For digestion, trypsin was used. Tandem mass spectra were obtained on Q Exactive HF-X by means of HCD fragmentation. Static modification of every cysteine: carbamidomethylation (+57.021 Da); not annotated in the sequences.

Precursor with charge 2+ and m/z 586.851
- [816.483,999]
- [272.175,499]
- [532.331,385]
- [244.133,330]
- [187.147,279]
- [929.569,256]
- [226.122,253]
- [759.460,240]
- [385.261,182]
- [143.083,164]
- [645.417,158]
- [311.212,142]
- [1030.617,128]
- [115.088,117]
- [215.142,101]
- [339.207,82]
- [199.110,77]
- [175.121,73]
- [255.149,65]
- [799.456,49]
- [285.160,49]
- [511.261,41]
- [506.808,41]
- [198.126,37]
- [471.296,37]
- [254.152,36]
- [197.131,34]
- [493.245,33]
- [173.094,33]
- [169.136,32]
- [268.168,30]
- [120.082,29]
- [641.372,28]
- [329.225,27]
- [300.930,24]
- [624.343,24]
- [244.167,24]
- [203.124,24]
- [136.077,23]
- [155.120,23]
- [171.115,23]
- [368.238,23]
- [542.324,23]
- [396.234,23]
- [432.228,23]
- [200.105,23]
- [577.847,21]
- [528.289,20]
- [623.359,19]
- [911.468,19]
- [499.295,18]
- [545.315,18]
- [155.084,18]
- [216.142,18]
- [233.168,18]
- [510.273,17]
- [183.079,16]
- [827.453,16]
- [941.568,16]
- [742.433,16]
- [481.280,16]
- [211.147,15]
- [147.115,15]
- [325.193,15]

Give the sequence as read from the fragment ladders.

Precursor record: m/z 586.851 | charge 2+ | neutral mass 1171.687 Da.

y ladder as read from the C-terminus, with water plus a proton (19.018) as the base:
y1 175.121: +156.103 = R
y2 272.175: +97.054 = P
y3 385.261: +113.086 = L/I
y4 532.331: +147.070 = F
y5 645.417: +113.086 = L/I
y6 759.460: +114.043 = N
y7 816.483: +57.023 = G
y8 929.569: +113.086 = L/I
y9 1030.617: +101.048 = T
Last y ion to whole peptide (MH+): 142.08 = possibly A + A

b ladder from the N-terminus, baseline proton = 1.007:
b2 143.083: +142.076 = possibly A + A
b3 244.133: +101.050 = T
b(n) 528.289: +284.156 = a gap that fits Q + R (order open)
b(n) 641.372: +113.083 = L/I

That gives {142.076}TLGNLFLPR; these steps do not settle the rest. Leu and Ile weigh the same, so both are written L.

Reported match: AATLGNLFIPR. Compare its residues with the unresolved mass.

- AA: calculated 142.074, observed 142.076
Calculated mass 1171.671 Da; observed 1171.687 Da.

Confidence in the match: 0.99
Ions assigned: y1 = 175.121; y2 = 272.175; y3 = 385.261; y4 = 532.331; y5 = 645.417; y6 = 759.460; y7 = 816.483; y8 = 929.569; y9 = 1030.617; b2 = 143.083; b3 = 244.133; b6 = 528.289; b7 = 641.372; y2-NH3 = 255.149; y3-NH3 = 368.238; y6-NH3 = 742.433; y7-NH3 = 799.456; y9-H2O(2+) = 506.808; y10-H2O(2+) = 542.324; b3-H2O = 226.122; b4-H2O = 339.207; b5-H2O = 396.234; b6-H2O = 510.273; b6-NH3 = 511.261; b7-H2O = 623.359; b7-NH3 = 624.343; a2 = 115.088; p-H2O(2+) = 577.847; int. AT-H2O = 155.084; int. LG = 171.115; int. AT = 173.094; int. TL-CO = 187.147; int. TL-H2O = 197.131; int. IP = 211.147; int. TL = 215.142; int. LGN = 285.160; int. GNLF = 432.228; imm. F = 120.082